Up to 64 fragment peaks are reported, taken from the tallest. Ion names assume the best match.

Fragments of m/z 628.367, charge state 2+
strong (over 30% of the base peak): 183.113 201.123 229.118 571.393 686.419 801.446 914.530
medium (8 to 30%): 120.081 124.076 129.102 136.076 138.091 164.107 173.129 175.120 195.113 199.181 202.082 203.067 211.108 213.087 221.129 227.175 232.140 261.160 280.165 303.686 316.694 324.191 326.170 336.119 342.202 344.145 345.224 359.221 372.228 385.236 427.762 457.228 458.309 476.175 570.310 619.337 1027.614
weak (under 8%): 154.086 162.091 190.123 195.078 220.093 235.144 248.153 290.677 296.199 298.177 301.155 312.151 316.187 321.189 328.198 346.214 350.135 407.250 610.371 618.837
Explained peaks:
| m/z | ion |
|---|---|
| 175.12 | y1 |
| 199.18 | int IL-CO |
| 201.12 | a2 |
| 211.11 | b2-H2O |
| 227.18 | int IL |
| 229.12 | b2 |
| 232.14 | y2 |
| 324.19 | b3-H2O |
| 328.20 | y3-NH3 |
| 342.20 | b3 |
| 344.15 | int LDD |
| 345.22 | y3 |
| 457.23 | int ILDD |
| 458.31 | y4 |
| 570.31 | b5 |
| 571.39 | y5 |
| 686.42 | y6 |
| 801.45 | y7 |
| 914.53 | y8 |
| 1027.61 | y9 |
Putative IDs:
  EVILDDILIGR - 99%
PTMs: none; Matched intensity: 56%

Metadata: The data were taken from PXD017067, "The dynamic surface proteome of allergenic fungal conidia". Conditions of this sample: organism: Alternaria alternata; material: resting conidia. Enzymatic digestion was performed using trypsin. MS/MS acquired on Q Exactive.